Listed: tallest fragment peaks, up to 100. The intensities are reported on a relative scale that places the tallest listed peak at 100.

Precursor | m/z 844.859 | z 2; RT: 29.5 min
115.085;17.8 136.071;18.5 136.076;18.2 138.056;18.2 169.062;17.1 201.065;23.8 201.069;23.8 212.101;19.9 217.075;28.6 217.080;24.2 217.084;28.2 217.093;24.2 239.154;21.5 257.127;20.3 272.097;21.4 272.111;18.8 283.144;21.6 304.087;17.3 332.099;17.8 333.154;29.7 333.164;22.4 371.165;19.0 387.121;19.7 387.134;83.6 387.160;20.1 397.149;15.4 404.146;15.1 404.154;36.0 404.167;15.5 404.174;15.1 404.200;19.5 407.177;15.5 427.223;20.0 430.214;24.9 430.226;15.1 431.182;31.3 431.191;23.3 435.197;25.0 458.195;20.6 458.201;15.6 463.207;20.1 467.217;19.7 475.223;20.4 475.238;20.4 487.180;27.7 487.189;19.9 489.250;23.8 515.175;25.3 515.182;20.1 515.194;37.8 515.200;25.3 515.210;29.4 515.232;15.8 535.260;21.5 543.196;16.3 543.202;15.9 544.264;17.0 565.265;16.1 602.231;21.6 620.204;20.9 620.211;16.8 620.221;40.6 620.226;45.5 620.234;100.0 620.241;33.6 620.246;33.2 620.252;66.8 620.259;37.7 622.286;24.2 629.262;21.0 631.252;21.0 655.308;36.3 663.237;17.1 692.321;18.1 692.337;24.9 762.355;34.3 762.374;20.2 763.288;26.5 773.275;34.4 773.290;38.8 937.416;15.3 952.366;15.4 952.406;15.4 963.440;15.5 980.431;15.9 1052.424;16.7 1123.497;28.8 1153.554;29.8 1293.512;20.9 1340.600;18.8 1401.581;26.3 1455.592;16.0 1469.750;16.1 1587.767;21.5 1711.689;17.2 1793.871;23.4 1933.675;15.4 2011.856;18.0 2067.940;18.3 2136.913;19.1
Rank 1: AAANFFSASCVPCADQS (high)
Mods: none
Elemental formula: C71H105N19O25S2
Theoretical neutral mass: 1687.6970 Da
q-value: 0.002
From protein: Serotransferrin (TF, Q29443)
Protein positions: 167-183
Organism: Bos taurus
Observed mass: 1687.703 Da
Peak identities:
ion	m/z
a2	115.09
y2-NH3	217.08
y3-NH3	332.10
b5-NH3	458.20
b5	475.22
y6-H2O	602.23
y6	620.23
b6	622.29
b7-NH3	692.32
b8-H2O	762.36
b10-H2O	952.41
b11-NH3	1052.42
b14	1340.60
b15	1455.59

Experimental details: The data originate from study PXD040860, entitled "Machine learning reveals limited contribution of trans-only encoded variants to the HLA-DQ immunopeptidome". Species sampled: Homo sapiens. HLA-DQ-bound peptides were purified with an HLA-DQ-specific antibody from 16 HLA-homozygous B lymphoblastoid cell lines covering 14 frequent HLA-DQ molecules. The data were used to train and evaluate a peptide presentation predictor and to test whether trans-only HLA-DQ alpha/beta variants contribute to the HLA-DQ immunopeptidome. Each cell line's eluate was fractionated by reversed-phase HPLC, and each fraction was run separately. Sample conditions: run type: fraction series; strain: IHW09004; material: HLA-homozygous B lymphoblastoid cells; medium: RPMI with 15% fetal bovine serum and sodium pyruvate; extract: HLA-DQ-bound peptides (SPVL3 antibody affinity eluate); fraction: RP-HPLC fraction 23. The spectra come from peptides that were not subjected to protease digestion. The data come from TripleTOF 5600.